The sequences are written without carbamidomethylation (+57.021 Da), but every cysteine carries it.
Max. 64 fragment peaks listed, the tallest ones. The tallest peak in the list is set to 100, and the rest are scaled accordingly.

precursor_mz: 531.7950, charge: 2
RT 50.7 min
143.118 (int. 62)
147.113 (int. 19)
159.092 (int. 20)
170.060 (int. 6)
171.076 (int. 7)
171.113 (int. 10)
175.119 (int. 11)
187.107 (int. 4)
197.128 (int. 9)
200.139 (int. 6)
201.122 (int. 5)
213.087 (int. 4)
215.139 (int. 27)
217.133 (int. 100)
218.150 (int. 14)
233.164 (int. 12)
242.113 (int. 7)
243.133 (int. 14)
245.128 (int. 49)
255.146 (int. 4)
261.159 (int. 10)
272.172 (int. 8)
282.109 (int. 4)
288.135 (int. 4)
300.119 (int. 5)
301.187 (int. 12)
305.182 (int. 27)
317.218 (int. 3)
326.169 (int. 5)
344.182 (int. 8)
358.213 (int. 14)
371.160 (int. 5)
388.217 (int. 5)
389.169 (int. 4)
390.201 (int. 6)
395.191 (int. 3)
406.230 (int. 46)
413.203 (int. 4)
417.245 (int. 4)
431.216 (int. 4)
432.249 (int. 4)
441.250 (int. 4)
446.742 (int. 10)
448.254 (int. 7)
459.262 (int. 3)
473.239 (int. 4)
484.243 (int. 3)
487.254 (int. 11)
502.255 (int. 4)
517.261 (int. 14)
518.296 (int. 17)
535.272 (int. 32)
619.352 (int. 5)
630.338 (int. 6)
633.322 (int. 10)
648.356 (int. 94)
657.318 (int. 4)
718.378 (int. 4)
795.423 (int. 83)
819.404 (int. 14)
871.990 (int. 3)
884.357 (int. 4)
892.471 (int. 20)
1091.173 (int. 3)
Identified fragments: y_1 +K = 147.113, y_2 +A = 218.150, y_3 +S = 305.182, y_4 +T = 406.230, y_5 +E = 535.272, y_6 +L = 648.356, y_7 +F = 795.423, y_8 +P = 892.471, y_8(2+) = 446.742, b_2 +GI = 171.113, y_2-18 = 200.139, y_2-17 = 201.122, y_4-18 = 388.217, y_5-18 = 517.261, a_2 = 143.118, LE-28 internal = 215.139, PF-28 internal = 217.133, FL-28 internal = 233.164, LE internal = 243.133, PF internal = 245.128, FL internal = 261.159, LET-18 internal = 326.169, LET internal = 344.182, IPF internal = 358.213, ETSA internal = 389.169, FLE internal = 390.201, LETS internal = 431.216, PFLE internal = 487.254
Suggested sequence: GIPFLETSAK (prob. 0.99)
Formula: C49H79N11O15 | Intensity explained: 76% | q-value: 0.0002 | Protein match: GTP-binding protein ypt1 (MMYC01_200780, A0A175WGS8) | Protein positions: 144-153 | Protein's organism: Madurella mycetomatis | Observed mass: 1061.575 Da | Peptide ends: one end was not made by the enzyme | Residues whose order the peaks leave open: G1-I2

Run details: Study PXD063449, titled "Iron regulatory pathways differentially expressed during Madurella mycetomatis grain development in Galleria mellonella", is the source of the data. The material is from Madurella mycetomatis. Protease used: trypsin. Note that the data were acquired on Q Exactive with HCD fragmentation.